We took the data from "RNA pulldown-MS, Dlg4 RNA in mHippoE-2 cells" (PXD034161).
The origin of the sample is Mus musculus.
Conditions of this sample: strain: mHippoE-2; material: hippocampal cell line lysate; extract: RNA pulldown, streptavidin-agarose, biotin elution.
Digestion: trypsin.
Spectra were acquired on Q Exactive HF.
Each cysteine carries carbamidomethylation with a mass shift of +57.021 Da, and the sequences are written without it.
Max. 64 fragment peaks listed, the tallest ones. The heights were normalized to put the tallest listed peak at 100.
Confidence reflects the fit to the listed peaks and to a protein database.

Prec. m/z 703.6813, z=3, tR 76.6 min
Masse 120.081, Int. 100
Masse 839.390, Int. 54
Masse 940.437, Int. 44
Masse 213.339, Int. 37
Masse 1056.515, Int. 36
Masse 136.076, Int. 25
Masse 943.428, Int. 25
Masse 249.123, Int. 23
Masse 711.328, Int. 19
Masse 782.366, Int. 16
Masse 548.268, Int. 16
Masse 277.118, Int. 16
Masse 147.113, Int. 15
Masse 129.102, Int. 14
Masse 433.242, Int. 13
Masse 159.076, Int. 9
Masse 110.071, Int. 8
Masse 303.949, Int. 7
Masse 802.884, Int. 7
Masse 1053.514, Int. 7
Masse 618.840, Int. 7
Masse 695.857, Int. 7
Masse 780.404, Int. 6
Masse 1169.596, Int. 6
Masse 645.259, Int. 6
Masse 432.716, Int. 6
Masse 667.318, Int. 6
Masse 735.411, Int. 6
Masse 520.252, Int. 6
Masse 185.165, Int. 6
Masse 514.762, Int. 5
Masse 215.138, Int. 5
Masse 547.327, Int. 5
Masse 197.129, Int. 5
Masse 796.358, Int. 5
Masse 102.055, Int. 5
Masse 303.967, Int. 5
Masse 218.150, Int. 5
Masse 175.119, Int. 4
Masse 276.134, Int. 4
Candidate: FEPIHGDFLLTGAYDNTAK (0.99)
Modified residues: none
Calculated mass: 2108.0215 Da
Precursor mass error: +0.3 ppm
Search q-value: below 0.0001
Species: Mus musculus
Observed mass: 2108.022 Da
Peaks accounted for:
mz,ion
120.081,imm F
839.390,y8
940.437,y9
1056.515,b9
136.076,imm Y
943.428,b8
249.123,a2
711.328,y6
782.366,y7
548.268,y5
277.118,b2
147.113,y1
129.102,y1-H2O
433.242,y4
159.076,internal-TG
110.071,imm H
802.884,y15-H2O(2+)
1053.514,y10
1169.596,b10
667.318,internal-PIHGDF
520.252,internal-PIHGD
215.138,internal-LT
197.129,internal-LT-H2O
796.358,b7
102.055,imm E
218.150,y2